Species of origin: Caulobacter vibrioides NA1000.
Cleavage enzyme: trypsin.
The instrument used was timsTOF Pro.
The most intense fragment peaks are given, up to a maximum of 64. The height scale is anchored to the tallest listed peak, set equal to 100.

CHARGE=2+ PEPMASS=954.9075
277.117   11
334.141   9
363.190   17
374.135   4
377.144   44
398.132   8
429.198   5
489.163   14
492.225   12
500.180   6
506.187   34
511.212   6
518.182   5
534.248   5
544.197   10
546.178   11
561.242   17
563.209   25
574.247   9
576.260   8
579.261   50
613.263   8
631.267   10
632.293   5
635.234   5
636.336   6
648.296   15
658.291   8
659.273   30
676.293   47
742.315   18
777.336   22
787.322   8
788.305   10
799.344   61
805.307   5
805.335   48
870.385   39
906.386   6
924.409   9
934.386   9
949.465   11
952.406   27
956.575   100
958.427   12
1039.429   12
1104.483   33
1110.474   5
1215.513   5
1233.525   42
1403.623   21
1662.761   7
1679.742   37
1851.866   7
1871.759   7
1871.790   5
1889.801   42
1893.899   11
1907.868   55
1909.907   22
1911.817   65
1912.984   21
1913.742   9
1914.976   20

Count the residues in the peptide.
17 residues in total.

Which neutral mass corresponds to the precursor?
First m/z − 1.00728, then × 2: 1907.800 Da.

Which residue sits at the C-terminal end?
Lysine, symbol K.

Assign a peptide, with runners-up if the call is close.
NDFEGLEFSAGYSETDK (prob. 99%)

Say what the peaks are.
277.117 internal-FE, 334.141 internal-FEG, 363.190 y3, 377.144 b3, 429.198 internal-EGLE, 489.163 b4-NH3, 492.225 y4, 506.187 b4, 546.178 b5-NH3, 563.209 b5, 579.261 y5, 648.296 a6, 676.293 b6, 777.336 a7, 787.322 b7-H2O, 788.305 b7-NH3, 799.344 y7, 805.335 b7, 870.385 y8, 924.409 a8, 934.386 b8-H2O, 952.406 b8, 1039.429 b9, 1104.483 y10, 1110.474 b10, 1215.513 y11-H2O, 1233.525 y11, 1403.623 y13, 1679.742 y15